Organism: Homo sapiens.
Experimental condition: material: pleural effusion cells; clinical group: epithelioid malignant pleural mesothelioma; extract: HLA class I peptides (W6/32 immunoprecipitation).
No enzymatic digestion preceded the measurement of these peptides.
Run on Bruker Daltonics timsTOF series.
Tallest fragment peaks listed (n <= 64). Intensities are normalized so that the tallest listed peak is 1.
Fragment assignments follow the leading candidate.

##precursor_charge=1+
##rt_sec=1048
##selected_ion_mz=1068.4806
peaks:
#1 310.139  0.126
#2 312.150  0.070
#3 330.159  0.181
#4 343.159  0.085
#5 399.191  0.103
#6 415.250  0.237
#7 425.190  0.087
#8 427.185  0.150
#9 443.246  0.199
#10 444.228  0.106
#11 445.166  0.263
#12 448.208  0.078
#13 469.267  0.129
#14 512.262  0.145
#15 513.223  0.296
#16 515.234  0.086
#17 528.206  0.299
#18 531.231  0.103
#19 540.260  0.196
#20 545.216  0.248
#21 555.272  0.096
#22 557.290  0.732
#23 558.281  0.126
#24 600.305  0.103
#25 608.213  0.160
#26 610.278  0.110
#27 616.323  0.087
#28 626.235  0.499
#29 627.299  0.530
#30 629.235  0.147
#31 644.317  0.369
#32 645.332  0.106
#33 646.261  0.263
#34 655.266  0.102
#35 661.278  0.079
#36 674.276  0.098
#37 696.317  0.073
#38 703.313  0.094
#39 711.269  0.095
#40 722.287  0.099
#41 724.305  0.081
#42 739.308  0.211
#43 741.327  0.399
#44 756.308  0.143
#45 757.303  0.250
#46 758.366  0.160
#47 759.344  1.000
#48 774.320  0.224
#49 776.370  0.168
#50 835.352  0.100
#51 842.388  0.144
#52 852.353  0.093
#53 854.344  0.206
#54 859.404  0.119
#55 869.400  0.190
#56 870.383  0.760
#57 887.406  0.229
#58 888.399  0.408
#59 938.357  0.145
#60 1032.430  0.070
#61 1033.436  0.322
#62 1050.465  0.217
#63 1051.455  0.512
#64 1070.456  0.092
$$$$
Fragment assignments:
y2	310.14
y5	626.24
y6	739.31
y7	854.34
b3	330.16
b4	443.25
b5	557.29
b6	644.32
b7	759.34
b8	887.41
y5-H2O	608.21
y6-NH3	722.29
y8-NH3	938.36
b5-NH3	540.26
b6-NH3	627.30
b7-H2O	741.33
b8-H2O	869.40
b8-NH3	870.38
a4	415.25
a6	616.32
a8	859.40
parent-H2O	1050.47
parent-NH3	1051.46
internal DLN	343.16
internal NSDQ	445.17
Ranking: {"ITDLNSDQY": "secure"}
Molecular formula: C45H69N11O19
Calculated mass: 1067.4771 Da
Intensity explained: 58%
Bonds covered: 7 of 8
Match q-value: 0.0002
Organism: Homo sapiens
Precursor neutral mass: 1067.473 Da
Residues whose order the peaks leave open: I1-T2